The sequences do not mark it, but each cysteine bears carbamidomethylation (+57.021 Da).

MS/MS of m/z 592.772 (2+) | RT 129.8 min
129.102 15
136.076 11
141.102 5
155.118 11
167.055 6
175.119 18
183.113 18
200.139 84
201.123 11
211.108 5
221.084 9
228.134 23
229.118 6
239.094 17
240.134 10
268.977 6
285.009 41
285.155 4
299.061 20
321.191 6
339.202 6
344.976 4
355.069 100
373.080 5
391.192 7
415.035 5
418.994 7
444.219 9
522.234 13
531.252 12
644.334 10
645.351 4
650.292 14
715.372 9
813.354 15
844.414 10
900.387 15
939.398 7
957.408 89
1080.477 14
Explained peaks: y1 +R 175.119; y3 +SE 391.192; y4 +M 522.234; y5 +Q 650.292; y6 +Y 813.354; y7 +S 900.387; y8 +G 957.408; b2 +NL 228.134; b3 +G 285.155; y8-H2O 939.398; b2-NH3 211.108; a2 200.139; imm. Y 136.076
Matches:
  NLGSYQMSER | 0.99
Modifications: none | Elemental formula: C48H77N15O18S | Calculated mass: 1183.5292 Da | Bond coverage: 7 of 9 | Protein match: Serine-rich single-pass membrane protein 1 (SSMEM1, Q8WWF3)

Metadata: Sample source (organism): Homo sapiens. Enzyme: trypsin. MS2 fragmentation method: HCD.